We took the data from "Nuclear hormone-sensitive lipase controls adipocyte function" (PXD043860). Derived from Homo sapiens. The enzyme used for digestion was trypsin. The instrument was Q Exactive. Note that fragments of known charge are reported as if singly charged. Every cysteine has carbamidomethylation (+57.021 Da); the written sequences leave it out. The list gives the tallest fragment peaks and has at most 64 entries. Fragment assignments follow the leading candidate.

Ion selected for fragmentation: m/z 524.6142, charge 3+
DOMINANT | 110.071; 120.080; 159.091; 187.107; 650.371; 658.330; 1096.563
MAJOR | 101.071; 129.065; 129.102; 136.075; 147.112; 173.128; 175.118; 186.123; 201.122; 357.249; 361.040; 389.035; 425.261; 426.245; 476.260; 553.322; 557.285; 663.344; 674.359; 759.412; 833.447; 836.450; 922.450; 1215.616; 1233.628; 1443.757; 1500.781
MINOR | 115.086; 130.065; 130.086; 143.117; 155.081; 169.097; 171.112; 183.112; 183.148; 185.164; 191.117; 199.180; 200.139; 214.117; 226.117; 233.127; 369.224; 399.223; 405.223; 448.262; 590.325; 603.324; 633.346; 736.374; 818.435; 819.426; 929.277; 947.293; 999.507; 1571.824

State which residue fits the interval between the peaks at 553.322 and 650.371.
The gap amounts to 97.049; the matching residue is proline (P) at residue mass 97.053.

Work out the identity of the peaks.
y_1 = 175.118; y_3 = 425.261; y_4 = 553.322; y_5 = 650.371; y_6 = 836.450; y_7 = 999.507; y_8 = 1096.563; y_9 = 1233.628; y_11 = 1443.757; y_12 = 1500.781; b_2 = 129.065; b_3 = 226.117; b_5 = 476.260; b_7 = 736.374; b_8 = 922.450; y_5-NH3 = 633.346; y_6-NH3 = 819.426; a_2 = 101.071; a_5 = 448.262; precursor = 1571.824; int GP = 155.081; int GPLH = 405.223; imm(H) = 110.071; imm(Y) = 136.075; imm(W) = 159.091

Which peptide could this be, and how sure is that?
AGPLHPYWPQHLR (firm)

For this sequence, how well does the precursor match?
The deviation from the calculated m/z of 524.6125 is +3.2 ppm.